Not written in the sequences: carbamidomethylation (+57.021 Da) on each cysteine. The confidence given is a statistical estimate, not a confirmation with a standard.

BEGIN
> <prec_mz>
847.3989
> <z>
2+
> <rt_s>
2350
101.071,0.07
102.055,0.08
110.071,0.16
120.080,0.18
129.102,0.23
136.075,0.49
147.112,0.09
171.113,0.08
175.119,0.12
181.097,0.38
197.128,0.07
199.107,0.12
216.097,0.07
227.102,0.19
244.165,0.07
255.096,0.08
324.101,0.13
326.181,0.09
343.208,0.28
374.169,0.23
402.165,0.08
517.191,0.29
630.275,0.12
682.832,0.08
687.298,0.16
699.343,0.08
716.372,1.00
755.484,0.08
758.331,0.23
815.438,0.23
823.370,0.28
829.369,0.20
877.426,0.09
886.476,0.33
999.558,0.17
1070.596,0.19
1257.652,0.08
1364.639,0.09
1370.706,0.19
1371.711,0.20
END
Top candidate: YCGGGEALAVPFEPAR
Posterior probability: 99%
Mods: only the fixed ones | Molecular formula: C75H112N20O23S | Calculated mass: 1692.7930 Da | Bonds covered: 8 of 15 | Protein match: UPF0598 protein C8orf82 (C8orf82, Q6P1X6) | Residues: 129-144 | Species: Homo sapiens | Precursor neutral mass: 1692.783 Da | Order taken from the database: Y1-C2, G3-E6, P11-E13, P14-A15
Annotated peaks:
- y6, 716.372
- immonium Y, 136.075
- y8, 886.476
- y3, 343.208
- PFE internal, 374.169
- y7, 815.438
- y14 isotope, 1371.711
- y10, 1070.596
- EP internal, 227.102
- y14, 1370.706
- immonium F, 120.080
- y9, 999.558
- b2, 324.101
- EP-CO internal, 199.107
- y1, 175.119
- y3-NH3, 326.181
- immonium E, 102.055
- AV internal, 171.113
- y6-NH3, 699.343
- VP internal, 197.128

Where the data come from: This one is from Homo sapiens. Sample details: run type: fraction series; strain: HCCLM3; material: cells; health: hepatocellular carcinoma; method: Q Exactive, data-dependent LC-MS/MS. Precursor fragmentation: HCD.